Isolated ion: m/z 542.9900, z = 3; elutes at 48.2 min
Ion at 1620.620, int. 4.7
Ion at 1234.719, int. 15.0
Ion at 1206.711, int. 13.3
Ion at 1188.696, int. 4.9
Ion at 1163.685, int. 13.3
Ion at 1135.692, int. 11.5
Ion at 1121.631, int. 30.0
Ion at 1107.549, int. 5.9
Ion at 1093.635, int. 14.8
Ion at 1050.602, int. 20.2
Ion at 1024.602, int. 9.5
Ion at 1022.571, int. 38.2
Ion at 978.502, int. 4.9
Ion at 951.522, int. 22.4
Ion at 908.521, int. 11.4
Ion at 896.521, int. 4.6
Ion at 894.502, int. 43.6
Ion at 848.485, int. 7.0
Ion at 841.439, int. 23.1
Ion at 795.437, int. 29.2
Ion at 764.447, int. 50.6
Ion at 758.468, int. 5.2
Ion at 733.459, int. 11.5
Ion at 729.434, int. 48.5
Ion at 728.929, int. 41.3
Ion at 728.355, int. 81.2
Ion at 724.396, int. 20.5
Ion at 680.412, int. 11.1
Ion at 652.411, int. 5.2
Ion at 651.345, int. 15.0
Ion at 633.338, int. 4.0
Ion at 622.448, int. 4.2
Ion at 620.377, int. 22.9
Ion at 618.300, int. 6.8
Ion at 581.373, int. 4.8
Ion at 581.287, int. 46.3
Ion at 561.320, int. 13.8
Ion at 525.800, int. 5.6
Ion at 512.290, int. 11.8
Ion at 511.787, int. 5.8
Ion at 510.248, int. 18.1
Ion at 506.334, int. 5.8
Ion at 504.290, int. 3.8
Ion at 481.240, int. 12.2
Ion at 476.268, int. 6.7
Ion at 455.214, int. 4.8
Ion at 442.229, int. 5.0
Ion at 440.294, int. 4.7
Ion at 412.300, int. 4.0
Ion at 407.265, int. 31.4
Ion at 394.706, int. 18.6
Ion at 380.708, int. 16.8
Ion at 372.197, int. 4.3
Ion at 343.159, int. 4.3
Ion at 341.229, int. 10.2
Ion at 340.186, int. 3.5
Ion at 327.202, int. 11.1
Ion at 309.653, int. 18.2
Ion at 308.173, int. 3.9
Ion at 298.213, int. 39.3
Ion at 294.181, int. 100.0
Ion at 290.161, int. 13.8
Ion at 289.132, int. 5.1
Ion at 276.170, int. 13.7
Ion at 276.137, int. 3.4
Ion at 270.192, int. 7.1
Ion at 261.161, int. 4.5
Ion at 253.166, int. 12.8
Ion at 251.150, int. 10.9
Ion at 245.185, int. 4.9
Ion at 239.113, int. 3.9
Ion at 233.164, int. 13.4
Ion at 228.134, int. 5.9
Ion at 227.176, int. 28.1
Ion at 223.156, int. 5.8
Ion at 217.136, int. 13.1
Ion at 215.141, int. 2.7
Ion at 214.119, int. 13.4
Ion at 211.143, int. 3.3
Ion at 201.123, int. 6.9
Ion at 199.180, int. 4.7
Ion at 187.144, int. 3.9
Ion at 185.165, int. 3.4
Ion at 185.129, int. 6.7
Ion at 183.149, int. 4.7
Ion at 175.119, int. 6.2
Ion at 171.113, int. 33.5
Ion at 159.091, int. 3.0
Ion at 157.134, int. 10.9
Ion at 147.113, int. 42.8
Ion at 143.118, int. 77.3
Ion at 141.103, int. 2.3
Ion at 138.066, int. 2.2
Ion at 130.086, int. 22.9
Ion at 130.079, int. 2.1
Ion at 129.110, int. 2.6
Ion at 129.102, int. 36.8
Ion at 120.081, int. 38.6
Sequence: VALRPLEDINVIFK
P(correct): 99%
Mods: none | Molecular formula: C76H127N19O20 | Theoretical neutral mass: 1625.9505 Da | Precursor mass error: -1.4 ppm | Cleavages seen: 10 of 13 | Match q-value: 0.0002 | Neutral mass: 1625.948 Da | Stretches of unproven order: L3-R4, P5-E7
Fragment annotation:
120.081	imm(F)
129.102	y1-H2O
130.086	y1-NH3
143.118	a2
147.113	y1
171.113	b2
276.170	y2-H2O
294.181	y2
327.202	internal INV
340.186	internal PLE
341.229	internal ALR
343.159	internal DIN
407.265	y3
412.300	a4
440.294	b4
442.229	internal DINV
455.214	internal PLED
506.334	y4
561.320	b10++
620.377	y5
728.929	y12++
729.434	y12++ 13C
733.459	y6
764.447	y13++
848.485	y7
894.502	b8
1093.635	a10
1121.631	b10

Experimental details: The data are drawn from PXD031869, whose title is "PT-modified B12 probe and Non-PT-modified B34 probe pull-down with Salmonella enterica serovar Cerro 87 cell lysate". The material is from Salmonella enterica subsp. enterica serovar Cerro. Experimental condition: strain: Cerro 87; material: cell lysate pull-down; medium: LB; treatment: PT-modified DNA probe B12 pull-down. The digest was prepared with trypsin. The data come from Q Exactive.